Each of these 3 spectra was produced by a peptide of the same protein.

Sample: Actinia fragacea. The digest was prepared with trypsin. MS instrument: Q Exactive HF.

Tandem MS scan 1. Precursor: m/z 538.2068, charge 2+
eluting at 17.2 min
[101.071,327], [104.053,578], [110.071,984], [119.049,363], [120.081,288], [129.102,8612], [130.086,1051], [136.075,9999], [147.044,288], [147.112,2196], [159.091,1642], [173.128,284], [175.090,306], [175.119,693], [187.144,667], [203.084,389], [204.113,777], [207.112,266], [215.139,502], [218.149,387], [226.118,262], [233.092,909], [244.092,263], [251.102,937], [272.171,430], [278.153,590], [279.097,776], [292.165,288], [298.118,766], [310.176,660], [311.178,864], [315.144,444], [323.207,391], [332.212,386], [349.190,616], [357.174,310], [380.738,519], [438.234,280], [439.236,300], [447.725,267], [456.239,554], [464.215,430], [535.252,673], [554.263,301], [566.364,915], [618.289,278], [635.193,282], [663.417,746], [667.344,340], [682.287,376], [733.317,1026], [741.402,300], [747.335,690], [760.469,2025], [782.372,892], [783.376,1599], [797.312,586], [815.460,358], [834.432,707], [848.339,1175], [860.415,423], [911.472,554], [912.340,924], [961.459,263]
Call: YDDM(+15.99)ADAMK [0.99]
Peak assignments:
104.053 Imm-M
129.102 y1-H2O
130.086 y1-NH3
136.075 Imm-Y
147.112 y1
251.102 a2
278.153 y2
279.097 b2
349.190 y3
464.215 y4
535.252 y5
618.289 y6-CH4SO
682.287 y6
733.317 y7-CH4SO
797.312 y7
848.339 y8-CH4SO
912.340 y8

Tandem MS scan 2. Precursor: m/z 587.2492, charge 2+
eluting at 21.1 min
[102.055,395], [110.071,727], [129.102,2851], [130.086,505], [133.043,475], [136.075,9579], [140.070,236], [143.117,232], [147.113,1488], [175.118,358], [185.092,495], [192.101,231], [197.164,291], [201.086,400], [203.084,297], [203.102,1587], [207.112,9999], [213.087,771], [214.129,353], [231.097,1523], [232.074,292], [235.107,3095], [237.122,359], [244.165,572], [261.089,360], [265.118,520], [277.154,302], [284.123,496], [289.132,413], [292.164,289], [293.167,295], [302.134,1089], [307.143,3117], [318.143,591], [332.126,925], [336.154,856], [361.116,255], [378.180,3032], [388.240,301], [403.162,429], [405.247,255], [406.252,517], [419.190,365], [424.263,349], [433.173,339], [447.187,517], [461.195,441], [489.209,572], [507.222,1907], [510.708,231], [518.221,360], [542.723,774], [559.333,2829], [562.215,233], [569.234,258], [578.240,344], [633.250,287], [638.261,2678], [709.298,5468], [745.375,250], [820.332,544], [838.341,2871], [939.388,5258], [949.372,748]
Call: AYTEAMEAC(+57.02)K [0.99]
Peak assignments:
102.055 Imm-E
129.102 y1-H2O
130.086 y1-NH3
133.043 Imm-C(cam)
136.075 Imm-Y
147.113 y1
201.086 int. EA
203.084 int. AM
203.102 int. TE-CO
207.112 a2
213.087 int. TE-H2O
231.097 int. TE
232.074 int. AC(+57.02)
235.107 b2
237.122 int. YT-CO
261.089 int. ME
265.118 int. YT
284.123 int. TEA-H2O
289.132 y2-H2O
302.134 int. TEA
307.143 y2
318.143 b3-H2O
332.126 int. EAM
336.154 b3
361.116 int. EAC(+57.02)
378.180 y3
403.162 int. AMEA
433.173 int. TEAM
447.187 b4-H2O
461.195 y8-H2O²⁺
489.209 y4-H2O
507.222 y4
518.221 b5-H2O
542.723 y9-H2O²⁺
578.240 precursor-H2O²⁺
638.261 y5
709.298 y6
820.332 y7-H2O
838.341 y7
939.388 y8

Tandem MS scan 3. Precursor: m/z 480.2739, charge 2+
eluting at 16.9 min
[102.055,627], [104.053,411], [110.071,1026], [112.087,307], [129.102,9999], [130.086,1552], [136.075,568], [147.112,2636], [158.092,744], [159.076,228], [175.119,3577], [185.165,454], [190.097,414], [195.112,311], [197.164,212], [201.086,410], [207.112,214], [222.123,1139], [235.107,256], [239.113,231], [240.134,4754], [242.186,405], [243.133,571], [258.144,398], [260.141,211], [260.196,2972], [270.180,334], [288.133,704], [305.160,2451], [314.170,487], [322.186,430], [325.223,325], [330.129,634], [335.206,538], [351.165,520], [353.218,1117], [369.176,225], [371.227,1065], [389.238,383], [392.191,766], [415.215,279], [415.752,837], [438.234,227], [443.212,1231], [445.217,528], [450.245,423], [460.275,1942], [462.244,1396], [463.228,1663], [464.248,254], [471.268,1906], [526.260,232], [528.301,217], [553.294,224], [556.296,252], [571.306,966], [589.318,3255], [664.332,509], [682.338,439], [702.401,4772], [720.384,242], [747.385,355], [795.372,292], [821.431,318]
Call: EKIEAELK [0.99]
Peak assignments:
102.055 a1
129.102 y1-H2O
130.086 y1-NH3
147.112 y1
201.086 int. EA
240.134 b2-H2O
242.186 y2-H2O
243.133 int. IE
258.144 b2
260.196 y2
314.170 int. IEA
330.129 int. EAE
353.218 b3-H2O
371.227 b3
389.238 y3
415.752 y7²⁺
443.212 int. IEAE
460.275 y4
471.268 precursor-H2O²⁺
553.294 b5-H2O
571.306 b5
589.318 y5
682.338 b6-H2O
702.401 y6

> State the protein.
14-3-3-like protein 2 (LOC116286467, A0A6P8H7Y1, Actinia tenebrosa).

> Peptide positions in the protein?
YDDMADAMK (21-29), EKIEAELK (86-93), AYTEAMEACK (150-159).

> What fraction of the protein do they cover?
Residue count: 27 covered of 242 total (11%).